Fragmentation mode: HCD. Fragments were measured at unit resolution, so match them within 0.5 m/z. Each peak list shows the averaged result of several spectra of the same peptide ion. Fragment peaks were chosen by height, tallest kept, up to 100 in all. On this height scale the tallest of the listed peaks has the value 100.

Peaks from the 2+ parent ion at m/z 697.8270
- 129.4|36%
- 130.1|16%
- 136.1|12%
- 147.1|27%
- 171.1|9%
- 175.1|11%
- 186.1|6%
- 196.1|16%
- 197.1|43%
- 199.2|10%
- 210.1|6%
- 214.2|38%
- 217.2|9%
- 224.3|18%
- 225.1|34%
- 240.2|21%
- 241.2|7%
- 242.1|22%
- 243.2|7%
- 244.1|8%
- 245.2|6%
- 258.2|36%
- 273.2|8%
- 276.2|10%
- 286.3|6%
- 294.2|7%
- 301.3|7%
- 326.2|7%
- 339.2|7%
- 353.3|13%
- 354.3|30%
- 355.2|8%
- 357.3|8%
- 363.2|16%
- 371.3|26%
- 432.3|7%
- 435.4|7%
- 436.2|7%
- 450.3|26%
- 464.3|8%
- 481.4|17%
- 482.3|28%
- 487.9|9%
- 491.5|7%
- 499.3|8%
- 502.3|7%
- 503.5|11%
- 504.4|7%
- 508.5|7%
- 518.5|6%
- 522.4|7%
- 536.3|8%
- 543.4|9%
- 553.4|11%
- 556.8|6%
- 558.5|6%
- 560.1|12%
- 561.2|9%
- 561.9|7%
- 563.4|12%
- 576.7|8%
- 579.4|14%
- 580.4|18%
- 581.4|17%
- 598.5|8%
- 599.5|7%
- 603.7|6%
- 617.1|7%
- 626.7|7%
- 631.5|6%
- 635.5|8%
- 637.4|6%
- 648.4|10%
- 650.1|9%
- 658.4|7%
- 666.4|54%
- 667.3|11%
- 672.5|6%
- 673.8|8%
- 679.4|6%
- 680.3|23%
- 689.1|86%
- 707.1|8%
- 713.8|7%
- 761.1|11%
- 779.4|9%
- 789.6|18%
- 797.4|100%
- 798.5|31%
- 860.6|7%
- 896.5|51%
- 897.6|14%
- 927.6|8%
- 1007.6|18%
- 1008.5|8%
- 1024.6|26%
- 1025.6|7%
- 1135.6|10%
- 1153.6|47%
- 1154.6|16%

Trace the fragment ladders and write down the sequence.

The precursor m/z of 697.8270 at charge 2+ translates to a neutral mass of 1393.639 Da.

y series, reading in from the C-terminus, initial value water plus a proton (19.018):
y1 147.1: +128.1 = K/Q
y2 276.2: +129.1 = E
y3 363.2: +87.0 = S
y4 450.3: +87.1 = S
y5 579.4: +129.1 = E
y6 666.4: +87.0 = S
y7 797.4: +131.0 = M
y8 896.5: +99.1 = V
y9 1024.6: +128.1 = K/Q
y10 1153.6: +129.0 = E
Last y ion to MH+: 241.0 = a gap that fits K/Q + L/I (order open)

For the b series, read from the N-terminus and start from a proton (1.007):
b2 242.1: +241.1 = a gap that fits K/Q + L/I (order open)
b3 371.3: +129.2 = E
b4 499.3: +128.0 = K/Q
b5 598.5: +99.2 = V

That gives (241.1 Da)E(K/Q)VMSESSE(K/Q); these steps do not settle the rest.

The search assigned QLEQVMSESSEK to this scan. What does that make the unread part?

Gap 241.1 -> QL (241.143)
Its calculated mass is 1393.640 Da, and the precursor gives 1393.639.

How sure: 99%
Assignments:
  147.1 y1
  214.2 a2
  224.3 b2-H2O
  225.1 b2-NH3
  242.1 b2
  258.2 y2-H2O
  276.2 y2
  353.3 b3-H2O
  354.3 b3-NH3
  355.2 b3-NH3 isotope
  363.2 y3
  371.3 b3
  432.3 y4-H2O
  450.3 y4
  481.4 b4-H2O
  482.3 b4-NH3
  499.3 b4
  579.4 y5
  580.4 b5-H2O
  598.5 b5
  648.4 y6-H2O
  666.4 y6
  667.3 y6 isotope
  689.1 parent-H2O++
  779.4 y7-H2O
  797.4 y7
  798.5 y7 isotope
  896.5 y8
  897.6 y8 isotope
  927.6 b8-H2O
  1024.6 y9
  1025.6 y9 isotope
  1153.6 y10
  1154.6 y10 isotope